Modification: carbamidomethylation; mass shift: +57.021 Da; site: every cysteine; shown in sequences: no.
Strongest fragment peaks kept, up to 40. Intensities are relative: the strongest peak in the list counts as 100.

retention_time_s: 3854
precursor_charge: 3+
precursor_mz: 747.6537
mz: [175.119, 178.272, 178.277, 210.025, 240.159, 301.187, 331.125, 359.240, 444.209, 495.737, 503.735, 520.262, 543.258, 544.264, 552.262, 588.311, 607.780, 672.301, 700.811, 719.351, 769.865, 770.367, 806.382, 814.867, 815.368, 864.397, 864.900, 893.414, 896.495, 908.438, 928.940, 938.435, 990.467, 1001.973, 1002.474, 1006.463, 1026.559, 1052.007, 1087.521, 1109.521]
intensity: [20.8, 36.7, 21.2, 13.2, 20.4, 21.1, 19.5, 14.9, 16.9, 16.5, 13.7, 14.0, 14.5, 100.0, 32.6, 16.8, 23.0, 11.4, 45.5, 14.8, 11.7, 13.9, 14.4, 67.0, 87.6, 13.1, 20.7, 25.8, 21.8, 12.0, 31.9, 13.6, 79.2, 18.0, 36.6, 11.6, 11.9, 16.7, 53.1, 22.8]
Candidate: SENLMDTTM[Oxidation]DPPSSMNDALR
Estimated probability: 55%
Next best: SENLM[Oxidation]DTTMDPPSSMNDALR, 40%
Localization is not certain.
From protein: DNA replication licensing factor MCM7 (MCM7, P38132); Protein positions: 163-182; Measured neutral mass: 2239.939 Da
Fragment matches for the leading candidate:
175.119 → y1
331.125 → b3
359.240 → y3
444.209 → b4
495.737 → y9++
544.264 → y10++
588.311 → y5
719.351 → y6
806.382 → y7
893.414 → y8
990.467 → y9
1087.521 → y10

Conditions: Sampled organism(s): Saccharomyces cerevisiae. The sample: run type: fraction series; material: purified MCM2-7 double hexamer-Sld3/Sld7 protein complex; treatment: BS3 crosslinking; dose: 5 mM BS3; extract: tryptic peptides, size exclusion enriched crosslinked peptides; fraction: SEC fraction 9. Peptides were generated by digestion with trypsin. Spectrometer: Orbitrap Fusion Lumos.